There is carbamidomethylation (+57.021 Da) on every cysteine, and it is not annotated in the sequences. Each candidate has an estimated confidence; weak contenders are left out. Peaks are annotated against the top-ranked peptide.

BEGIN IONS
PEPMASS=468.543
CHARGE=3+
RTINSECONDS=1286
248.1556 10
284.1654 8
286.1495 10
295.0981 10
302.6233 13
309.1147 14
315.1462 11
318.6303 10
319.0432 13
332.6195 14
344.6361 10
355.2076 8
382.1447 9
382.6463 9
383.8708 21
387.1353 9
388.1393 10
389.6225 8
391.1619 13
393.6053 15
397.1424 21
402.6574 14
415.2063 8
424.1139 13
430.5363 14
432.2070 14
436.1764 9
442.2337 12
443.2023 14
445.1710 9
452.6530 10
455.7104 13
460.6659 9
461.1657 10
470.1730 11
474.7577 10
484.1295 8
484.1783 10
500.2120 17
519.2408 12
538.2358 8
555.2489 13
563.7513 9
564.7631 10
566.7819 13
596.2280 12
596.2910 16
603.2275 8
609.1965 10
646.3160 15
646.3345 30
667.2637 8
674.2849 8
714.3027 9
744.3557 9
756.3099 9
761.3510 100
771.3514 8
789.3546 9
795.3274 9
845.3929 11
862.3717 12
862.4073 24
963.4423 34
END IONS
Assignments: 284.1654 y2 +HK; 355.2076 y3 +A; 442.2337 y4 +S; 646.3345 y6 +GF; 761.3510 y7 +D; 862.4073 y8 +T; 963.4423 y9 +T; 563.7513 y10^2 +Y; 286.1495 y5-18^2; 845.3929 y8-17; 555.2489 y10-17^2; 443.2023 FSAH internal
Suggested sequence: GGYYTTDGFSAHK 99%
Theoretical neutral mass: 1402.6153 Da
Share of listed intensity explained: 32%
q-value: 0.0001
Protein's organism: Caulobacter vibrioides
Measured neutral mass: 1402.607 Da
Peptide ends: one end was not made by the enzyme
Order not fixed by the main ion series: G1-Y3, G8-F9, H12-K13

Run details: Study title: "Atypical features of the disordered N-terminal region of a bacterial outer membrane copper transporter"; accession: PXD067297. The sample was taken from Caulobacter vibrioides NA1000. The sample: strain: NA1000; medium: PYE. Digest: trypsin. Note that the instrument was timsTOF Pro.